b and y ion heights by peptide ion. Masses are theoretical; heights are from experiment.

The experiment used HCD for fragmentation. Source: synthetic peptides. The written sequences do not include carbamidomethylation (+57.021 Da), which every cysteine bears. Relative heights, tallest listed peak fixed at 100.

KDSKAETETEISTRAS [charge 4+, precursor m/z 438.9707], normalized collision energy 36
106.0499, 9 "y1";
244.1292, 3 "b2";
261.1375, 4 "y5 2+";
317.6796, 1 "y6 2+";
331.1612, 2 "b3";
333.1881, 6 "y3";
380.6954, 3 "b7 2+";
434.2358, 28 "y4";
445.2167, 6 "b8 2+";
459.2562, 3 "b4";
474.2316, 2 "b13 3+";
495.7405, 10 "b9 2+";
521.2678, 100 "y5";
530.2933, 2 "b5";
560.2618, 10 "b10 2+";
634.3519, 11 "y6";
659.3359, 3 "b6";
760.3835, 3 "b7";
889.4261, 4 "b8";
990.4738, 2 "b9";
1119.5165, 1 "b10"

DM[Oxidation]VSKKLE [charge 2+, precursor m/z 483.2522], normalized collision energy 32
148.0604, 38 "y1";
261.1445, 23 "y2";
263.0696, 100 "b2";
352.2211, 14 "y6 2+";
362.1380, 9 "b3";
389.2395, 32 "y3";
409.7257, 11 "b7 2+";
425.7388, 24 "y7 2+";
449.1701, 5 "b4";
517.3344, 18 "y4";
604.3665, 74 "y5";
703.4349, 54 "y6";
705.3600, 12 "b6";
818.4440, 5 "b7"

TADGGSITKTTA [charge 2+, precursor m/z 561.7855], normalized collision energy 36
173.0921, 100 "b2";
191.1026, 19 "y2";
288.1190, 28 "b3";
292.1503, 4 "y3";
345.1405, 4 "b4";
416.2140, 9 "b9 2+";
420.2453, 31 "y4";
489.1940, 3 "b6";
521.2930, 44 "y5";
602.2780, 4 "b7";
634.3770, 12 "y6";
721.4091, 9 "y7";
778.4305, 9 "y8";
831.4207, 7 "b9";
835.4520, 15 "y9";
932.4683, 17 "b10";
950.4789, 35 "y10"

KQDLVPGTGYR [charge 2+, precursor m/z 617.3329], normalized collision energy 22
175.1190, 3 "y1";
257.1608, 8 "b2";
372.1878, 11 "b3";
485.2718, 8 "b4";
553.2729, 21 "y5";
584.3402, 52 "b5";
650.3256, 100 "y6";
749.3940, 17 "y7";
862.4781, 15 "y8";
977.5051, 27 "y9";
1059.5470, 1 "b10";
1105.5636, 27 "y10"

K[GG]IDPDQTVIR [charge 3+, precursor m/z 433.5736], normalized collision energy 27
175.1190, 29 "y1";
194.1394, 4 "y3 2+";
236.1317, 3 "b3 2+";
244.6632, 4 "y4 2+";
284.6581, 3 "b4 2+";
288.2030, 55 "y2";
342.1716, 13 "b5 2+";
356.2292, 26 "b2";
387.2714, 66 "y3";
414.7323, 11 "y7 2+";
456.7247, 3 "b7 2+";
471.2562, 84 "b3";
488.3191, 100 "y4";
568.3090, 14 "b4";
616.3777, 31 "y5";
683.3359, 34 "b5";
731.4046, 6 "y6";
811.3945, 17 "b6";
828.4574, 4 "y7"

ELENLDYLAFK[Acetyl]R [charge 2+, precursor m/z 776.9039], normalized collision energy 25
175.1190, 13 "y1";
243.1339, 17 "b2";
345.2245, 18 "y2";
372.1765, 10 "b3";
486.2195, 11 "b4";
492.2929, 45 "y3";
563.3300, 75 "y4";
591.3193, 2 "y9 2+";
599.3035, 18 "b5";
655.8406, 7 "y10 2+";
676.4141, 50 "y5";
712.3826, 2 "y11 2+";
714.3304, 7 "b6";
839.4774, 48 "y6";
877.3938, 6 "b7";
954.5043, 100 "y7";
990.4778, 5 "b8";
1061.5150, 4 "b9";
1067.5884, 24 "y8";
1181.6313, 28 "y9";
1208.5834, 1 "b10";
1310.6740, 16 "y10";
1378.6890, 1 "b11"

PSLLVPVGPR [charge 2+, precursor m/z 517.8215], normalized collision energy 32
185.0921, 22 "b2";
263.1608, 2 "y5 2+";
298.1761, 33 "b3";
329.1932, 3 "y3";
411.2602, 28 "b4";
428.2616, 2 "y4";
510.3286, 7 "b5";
525.3143, 100 "y5";
624.3828, 39 "y6";
737.4669, 35 "y7";
850.5509, 24 "y8";
937.5829, 28 "y9"

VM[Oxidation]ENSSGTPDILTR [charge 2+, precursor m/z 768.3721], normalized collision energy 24
175.1190, 9 "y1";
247.1111, 55 "b2";
276.1666, 14 "y2";
376.1537, 24 "b3";
389.2507, 29 "y3";
490.1966, 20 "b4";
502.3347, 12 "y4";
577.2286, 18 "b5";
617.3617, 3 "y5";
645.3203, 5 "y12 2+";
664.2607, 6 "b6";
714.4145, 100 "y6";
718.8380, 21 "y13 2+";
721.2821, 3 "b7";
815.4622, 14 "y7";
822.3298, 18 "b8";
872.4836, 49 "y8";
959.5156, 46 "y9";
1046.5476, 39 "y10";
1147.4935, 9 "b11";
1160.5906, 27 "y11";
1260.5776, 5 "b12";
1289.6332, 70 "y12"

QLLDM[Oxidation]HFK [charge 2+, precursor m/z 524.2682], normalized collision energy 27
147.1128, 25 "y1";
242.1499, 28 "b2";
289.6414, 3 "y4 2+";
294.1812, 38 "y2";
347.1549, 10 "y5 2+";
355.2340, 8 "b3";
377.6812, 2 "b6 2+";
403.6969, 39 "y6 2+";
431.2401, 13 "y3";
451.2155, 9 "b7 2+";
460.2390, 11 "y7 2+";
470.2609, 5 "b4";
578.2755, 37 "y4";
693.3025, 58 "y5";
754.3552, 4 "b6";
806.3865, 100 "y6";
901.4236, 8 "b7";
919.4706, 12 "y7"